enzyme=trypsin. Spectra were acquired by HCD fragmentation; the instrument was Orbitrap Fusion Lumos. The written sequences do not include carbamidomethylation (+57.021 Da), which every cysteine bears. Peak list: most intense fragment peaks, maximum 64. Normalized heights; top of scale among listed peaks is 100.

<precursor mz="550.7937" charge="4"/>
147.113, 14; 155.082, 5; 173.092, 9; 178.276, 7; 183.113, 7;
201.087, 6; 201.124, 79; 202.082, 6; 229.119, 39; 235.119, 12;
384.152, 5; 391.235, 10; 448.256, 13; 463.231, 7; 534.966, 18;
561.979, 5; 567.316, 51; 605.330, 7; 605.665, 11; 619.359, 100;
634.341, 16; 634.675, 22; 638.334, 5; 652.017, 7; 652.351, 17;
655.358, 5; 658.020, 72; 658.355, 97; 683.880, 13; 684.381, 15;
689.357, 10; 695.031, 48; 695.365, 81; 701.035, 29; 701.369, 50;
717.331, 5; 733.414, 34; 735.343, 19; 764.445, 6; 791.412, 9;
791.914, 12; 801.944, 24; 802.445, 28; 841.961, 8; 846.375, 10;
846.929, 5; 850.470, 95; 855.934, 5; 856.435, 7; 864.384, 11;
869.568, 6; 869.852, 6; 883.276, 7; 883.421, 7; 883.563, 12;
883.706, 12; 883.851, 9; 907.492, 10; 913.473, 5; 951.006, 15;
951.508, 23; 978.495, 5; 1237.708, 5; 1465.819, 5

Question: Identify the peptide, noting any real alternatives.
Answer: VEASNPHVEPRFLYLGPFK
Assignment confidence: 0.99

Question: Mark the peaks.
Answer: 147.113 [y1]; 391.235 [y3]; 448.256 [y4]; 1237.708 [y10]; 619.359 [y10^2]; 683.880 [y11^2]; 1465.819 [y12]; 733.414 [y12^2]; 801.944 [y13^2]; 534.966 [y13^3]; 850.470 [y14^2]; 567.316 [y14^3]; 907.492 [y15^2]; 605.330 [y15^3]; 951.006 [y16^2]; 634.341 [y16^3]; 658.020 [y17^3]; 701.035 [y18^3]; 229.119 [b2]; 735.343 [b7]; 841.961 [y14-NH3^2]; 717.331 [b7-H2O]; 201.124 [a2]; 155.082 [GP internal]; 173.092 [EA-CO internal]; 201.087 [EA internal]; 202.082 [SN internal]; 235.119 [PH internal]; 463.231 [PHVE internal]; 605.665 [y15^3+i]; 634.675 [y16^3+i]; 658.355 [y17^3+i]; 684.381 [y11^2+i]; 701.369 [y18^3+i]; 802.445 [y13^2+i]; 951.508 [y16^2+i]

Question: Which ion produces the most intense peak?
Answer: It is y10^2 at m/z 619.359: the last 10 residues (PRFLYLGPFK), charge 2+.